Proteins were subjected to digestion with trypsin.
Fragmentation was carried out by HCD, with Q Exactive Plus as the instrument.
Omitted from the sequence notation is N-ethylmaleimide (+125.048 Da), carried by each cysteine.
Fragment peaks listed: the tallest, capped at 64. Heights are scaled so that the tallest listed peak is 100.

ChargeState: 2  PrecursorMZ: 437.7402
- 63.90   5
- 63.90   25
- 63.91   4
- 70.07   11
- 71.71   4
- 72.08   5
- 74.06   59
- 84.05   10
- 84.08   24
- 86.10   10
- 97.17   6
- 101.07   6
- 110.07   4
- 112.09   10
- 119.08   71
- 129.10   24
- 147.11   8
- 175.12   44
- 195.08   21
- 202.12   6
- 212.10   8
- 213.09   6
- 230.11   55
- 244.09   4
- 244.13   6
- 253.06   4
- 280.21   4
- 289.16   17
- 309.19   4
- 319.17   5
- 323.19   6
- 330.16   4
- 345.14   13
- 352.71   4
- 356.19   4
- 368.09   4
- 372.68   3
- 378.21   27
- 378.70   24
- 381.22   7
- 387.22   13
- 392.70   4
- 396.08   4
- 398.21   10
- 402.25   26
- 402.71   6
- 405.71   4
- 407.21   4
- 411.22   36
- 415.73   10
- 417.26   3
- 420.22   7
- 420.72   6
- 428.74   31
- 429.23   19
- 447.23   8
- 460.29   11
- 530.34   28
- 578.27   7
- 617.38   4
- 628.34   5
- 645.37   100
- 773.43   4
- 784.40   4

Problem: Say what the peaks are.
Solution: 175.12 (y1+ +R) | 289.16 (y2+ +N) | 402.25 (y3+ +L) | 530.34 (y4+ +K) | 645.37 (y5+ +D) | 323.19 (y5++) | 773.43 (y6+ +Q) | 387.22 (y6++) | 230.11 (b2+ +TQ) | 345.14 (b3+ +D) | 628.34 (y5-NH3+) | 378.21 (y6-H2O++) | 378.70 (y6-NH3++) | 212.10 (b2-H2O+) | 213.09 (b2-NH3+) | 74.06 (a1+) | 202.12 (a2+) | 428.74 (p-H2O++) | 429.23 (p-NH3++) | 244.09 (internal QD) | 244.13 (internal DK) | 84.05 (Q-NH3 immonium) | 84.08 (K-NH3 immonium) | 86.10 (L/I immonium) | 101.07 (Q immonium) | 112.09 (R-NH3 immonium)

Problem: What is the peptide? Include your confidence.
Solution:
* TQDKLNR (confident)